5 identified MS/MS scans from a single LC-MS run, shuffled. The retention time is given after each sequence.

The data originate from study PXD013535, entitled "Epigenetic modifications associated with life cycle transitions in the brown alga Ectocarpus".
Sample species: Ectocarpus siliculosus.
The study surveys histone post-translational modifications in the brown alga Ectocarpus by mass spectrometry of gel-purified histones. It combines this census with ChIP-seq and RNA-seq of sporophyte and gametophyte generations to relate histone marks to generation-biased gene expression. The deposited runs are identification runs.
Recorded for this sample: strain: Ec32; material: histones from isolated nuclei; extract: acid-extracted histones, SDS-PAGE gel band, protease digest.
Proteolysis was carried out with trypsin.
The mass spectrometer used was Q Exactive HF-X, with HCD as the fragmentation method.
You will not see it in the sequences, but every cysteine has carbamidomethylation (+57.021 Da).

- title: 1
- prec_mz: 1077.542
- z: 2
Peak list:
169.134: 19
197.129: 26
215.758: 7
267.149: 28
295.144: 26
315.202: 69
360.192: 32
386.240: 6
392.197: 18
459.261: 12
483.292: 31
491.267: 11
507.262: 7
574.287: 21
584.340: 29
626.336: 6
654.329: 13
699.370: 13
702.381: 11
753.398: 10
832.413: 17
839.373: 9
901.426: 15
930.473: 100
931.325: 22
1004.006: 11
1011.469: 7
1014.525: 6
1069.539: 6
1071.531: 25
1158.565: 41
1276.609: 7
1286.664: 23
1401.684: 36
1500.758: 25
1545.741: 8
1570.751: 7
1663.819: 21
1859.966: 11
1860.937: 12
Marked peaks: 169.134 internal PV-CO; 197.129 internal PV; 267.149 a2; 295.144 b2; 315.202 y3; 360.192 internal PVY; 386.240 y4; 392.197 b3; 459.261 internal PVYV; 483.292 y5; 491.267 b4; 507.262 internal FPVY; 574.287 internal PVYVD; 584.340 y6; 626.336 a5; 654.329 b5; 699.370 y7; 702.381 internal PVYVDK; 753.398 b6; 832.413 y16++; 901.426 y9; 930.473 y18++; 1004.006 y19++; 1071.531 y11; 1158.565 y12; 1286.664 y13; 1401.684 y14; 1500.758 y15; 1570.751 b14; 1663.819 y16
ID: FFPVYVDKSGLSDDTPAPAK
Certainty: 99%
tR = 63.5 min

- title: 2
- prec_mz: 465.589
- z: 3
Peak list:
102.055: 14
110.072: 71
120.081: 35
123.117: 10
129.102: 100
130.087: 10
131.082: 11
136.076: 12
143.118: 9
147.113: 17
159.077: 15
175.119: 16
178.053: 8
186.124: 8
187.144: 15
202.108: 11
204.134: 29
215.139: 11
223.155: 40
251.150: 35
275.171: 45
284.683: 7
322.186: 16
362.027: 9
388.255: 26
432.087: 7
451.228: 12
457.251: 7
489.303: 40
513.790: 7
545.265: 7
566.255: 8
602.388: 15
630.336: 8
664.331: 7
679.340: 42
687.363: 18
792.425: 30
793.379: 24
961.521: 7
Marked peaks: 102.055 E immonium; 120.081 F immonium; 129.102 y1-H2O; 130.087 y1-NH3; 131.082 a2; 147.113 y1; 159.077 b2; 186.124 y2-H2O; 204.134 y2; 275.171 y3; 388.255 y4; 489.303 y5; 602.388 y6; 664.331 b6; 793.379 b7; 961.521 y9
ID: TGFKETELTLAGK
Certainty: 99%
Apparently also in the isolation window: HLLDEFR, charge 2, m/z 465.25; its peaks: 175.119 y1; 251.150 b2; 322.186 y2; 451.228 y3; 566.255 y4; 679.340 y5; 792.425 y6
tR = 44.6 min

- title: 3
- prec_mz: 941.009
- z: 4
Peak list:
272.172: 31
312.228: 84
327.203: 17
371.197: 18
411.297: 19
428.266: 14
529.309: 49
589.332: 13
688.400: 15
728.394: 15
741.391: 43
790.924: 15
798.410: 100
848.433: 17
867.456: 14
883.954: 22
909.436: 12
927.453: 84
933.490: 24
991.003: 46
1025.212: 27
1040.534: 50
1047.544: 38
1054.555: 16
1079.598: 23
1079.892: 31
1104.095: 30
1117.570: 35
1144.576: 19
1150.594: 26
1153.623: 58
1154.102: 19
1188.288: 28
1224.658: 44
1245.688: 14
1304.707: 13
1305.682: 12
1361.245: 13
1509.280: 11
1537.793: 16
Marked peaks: 272.172 y2; 312.228 b3; 327.203 internal LVN; 371.197 y7++; 411.297 b4; 428.266 y4; 529.309 y5; 688.400 b6; 728.394 b14++; 741.391 y7; 790.924 y15++; 798.410 y8; 848.433 y16++; 883.954 y17++; 909.436 y9-H2O; 927.453 y9; 933.490 y18++; 991.003 y19++; 1025.212 y30+++; 1040.534 y10; 1047.544 y20++; 1104.095 y21++; 1117.570 y32+++; 1150.594 y33+++; 1153.623 y11; 1188.288 y34+++; 1224.658 y12; 1245.688 y24++; 1304.707 b25++; 1361.245 b26++
ID: VVLVNYGPDEGKLAVILDVADNNKALIEGPDTGVPR
Certainty: 99%
tR = 88.4 min

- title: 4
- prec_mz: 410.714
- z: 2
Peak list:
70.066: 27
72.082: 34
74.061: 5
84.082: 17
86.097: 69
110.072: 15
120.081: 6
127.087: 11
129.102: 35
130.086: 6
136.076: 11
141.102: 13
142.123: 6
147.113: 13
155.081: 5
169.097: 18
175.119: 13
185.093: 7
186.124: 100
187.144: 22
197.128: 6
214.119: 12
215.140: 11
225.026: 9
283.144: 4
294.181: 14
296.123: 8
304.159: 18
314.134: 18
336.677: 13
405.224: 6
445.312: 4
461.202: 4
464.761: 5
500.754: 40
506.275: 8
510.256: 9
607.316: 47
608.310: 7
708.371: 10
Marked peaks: 70.066 P immonium; 72.082 V immonium; 84.082 K-NH3 immonium; 120.081 F immonium; 129.102 y1-H2O; 130.086 y1-NH3; 147.113 y1; 185.093 internal PS; 186.124 a2; 197.128 internal VP; 214.119 b2; 294.181 y2; 296.123 internal PSE-H2O; 304.159 y5++; 314.134 internal PSE; 461.202 internal PSEF; 510.256 y4; 607.316 y5
ID: NVPSEFK
Certainty: 90%
tR = 29.1 min

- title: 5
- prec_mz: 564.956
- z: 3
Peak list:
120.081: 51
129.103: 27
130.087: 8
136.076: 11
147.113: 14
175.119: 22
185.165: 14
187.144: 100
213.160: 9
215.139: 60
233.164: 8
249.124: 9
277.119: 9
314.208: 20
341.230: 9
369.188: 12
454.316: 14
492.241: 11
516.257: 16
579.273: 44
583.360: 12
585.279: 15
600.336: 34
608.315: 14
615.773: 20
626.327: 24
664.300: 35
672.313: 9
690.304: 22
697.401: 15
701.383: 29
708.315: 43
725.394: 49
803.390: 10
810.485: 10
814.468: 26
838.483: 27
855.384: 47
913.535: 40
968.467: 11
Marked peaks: 120.081 b2-NH3++; 175.119 y1; 369.188 internal RDP; 492.241 y4; 579.273 y5; 608.315 b6-H2O; 626.327 b6; 690.304 y6-H2O; 697.401 a7; 708.315 y6; 725.394 b7; 810.485 a8; 838.483 b8; 855.384 y7; 968.467 y8
ID: VRDPGTVLFESTSER
Certainty: 99%
Apparently also in the isolation window: TIVLTPEQVK, charge 2, m/z 564.34; its peaks: 147.113 y1; 215.139 b2; 314.208 b3; 600.336 y5; 701.383 y6; 814.468 y7; 913.535 y8
tR = 50.1 min